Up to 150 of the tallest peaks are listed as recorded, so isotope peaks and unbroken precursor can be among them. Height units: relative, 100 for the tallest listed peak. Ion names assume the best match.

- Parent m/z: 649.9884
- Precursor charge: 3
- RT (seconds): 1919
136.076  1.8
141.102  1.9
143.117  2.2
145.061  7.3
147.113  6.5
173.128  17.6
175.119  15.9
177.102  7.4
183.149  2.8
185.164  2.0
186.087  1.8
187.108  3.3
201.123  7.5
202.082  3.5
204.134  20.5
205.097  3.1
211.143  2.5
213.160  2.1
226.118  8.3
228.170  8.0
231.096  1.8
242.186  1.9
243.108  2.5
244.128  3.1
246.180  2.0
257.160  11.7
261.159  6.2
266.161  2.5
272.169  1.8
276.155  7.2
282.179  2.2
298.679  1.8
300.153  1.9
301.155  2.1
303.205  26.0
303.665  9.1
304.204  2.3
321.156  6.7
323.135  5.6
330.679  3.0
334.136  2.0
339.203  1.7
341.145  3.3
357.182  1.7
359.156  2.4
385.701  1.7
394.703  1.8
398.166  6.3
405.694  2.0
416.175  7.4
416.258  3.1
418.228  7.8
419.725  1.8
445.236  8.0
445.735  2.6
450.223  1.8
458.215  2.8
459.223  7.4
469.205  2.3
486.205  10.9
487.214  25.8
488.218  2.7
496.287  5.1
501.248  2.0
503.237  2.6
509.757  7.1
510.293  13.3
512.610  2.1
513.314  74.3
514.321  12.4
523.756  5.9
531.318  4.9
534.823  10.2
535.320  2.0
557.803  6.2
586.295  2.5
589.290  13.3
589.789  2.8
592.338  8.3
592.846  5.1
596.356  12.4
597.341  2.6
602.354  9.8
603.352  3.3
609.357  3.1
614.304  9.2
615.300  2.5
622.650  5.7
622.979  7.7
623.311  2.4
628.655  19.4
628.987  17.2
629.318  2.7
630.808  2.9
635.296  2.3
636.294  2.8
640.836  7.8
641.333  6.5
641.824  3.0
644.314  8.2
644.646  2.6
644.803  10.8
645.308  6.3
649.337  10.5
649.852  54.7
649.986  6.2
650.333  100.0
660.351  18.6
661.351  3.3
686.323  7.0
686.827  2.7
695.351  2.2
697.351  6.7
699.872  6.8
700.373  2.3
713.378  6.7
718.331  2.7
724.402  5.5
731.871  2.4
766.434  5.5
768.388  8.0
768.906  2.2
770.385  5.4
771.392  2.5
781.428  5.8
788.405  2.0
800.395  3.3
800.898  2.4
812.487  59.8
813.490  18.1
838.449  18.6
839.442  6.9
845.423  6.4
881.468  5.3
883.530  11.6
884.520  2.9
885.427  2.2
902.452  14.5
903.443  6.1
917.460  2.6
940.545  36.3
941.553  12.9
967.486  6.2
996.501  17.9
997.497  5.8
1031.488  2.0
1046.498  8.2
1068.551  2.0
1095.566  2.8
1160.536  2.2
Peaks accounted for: 145.061 b2+, 175.119 y1+, 202.082 b3+, 243.108 internal GGQ, 257.160 y4++, 298.679 y5-CH4SO++, 330.679 y5++, 334.136 internal GFE, 339.203 internal PLQ, 385.701 b8++, 394.703 y6++, 416.258 y3+, 450.223 b9-H2O++, 458.215 a5+, 486.205 b5+, 496.287 y4-NH3+, 513.314 y4+, 514.321 y4+ iso1, 523.756 b10++, 614.304 b6+, 628.655 precursor-CH4SO+++, 628.987 precursor-CH4SO+++ iso1, 629.318 precursor-CH4SO+++ iso2, 636.294 b13-NH3++, 644.314 precursor-NH3+++, 644.646 precursor-NH3+++ iso1, 644.803 b13++, 645.308 b13++ iso1, 649.986 precursor+++, 660.351 y5+, 661.351 y5+ iso1, 695.351 b7-H2O+, 699.872 y13-CH4SO++, 700.373 y13-CH4SO++ iso1, 713.378 b7+, 718.331 b14++, 731.871 y13++, 770.385 b8+, 771.392 b8+ iso1, 781.428 y7-CH4SO+, 788.405 y6+, 800.395 y14++, 800.898 y14++ iso1, 838.449 y8-CH4SO+, 845.423 y7+, 885.427 y8-NH3+, 902.452 y8+, 917.460 b9+, 1031.488 y9+, 1046.498 b10+, 1160.536 b12+
Potential peptides:
  SGGFHKVGFEGGQM(ox)PLQR, 99%
Modifications: oxidation on M14 | Bonds covered: 15 of 17 | Observed mass: 1946.943 Da

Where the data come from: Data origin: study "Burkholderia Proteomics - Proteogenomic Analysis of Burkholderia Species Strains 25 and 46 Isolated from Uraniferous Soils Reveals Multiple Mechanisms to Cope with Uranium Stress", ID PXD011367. The sample under study is from Burkholderia sp. H5.7(2011). Recorded for this sample: strain: SRS-46; genome: SAMN08567954; material: cells; treatment: uranyl nitrate; dose: 1000 µM uranium; time: 1 day; medium: 4 M medium with 0.04% yeast extract. Digestion: trypsin. Note that the instrument was Q Exactive.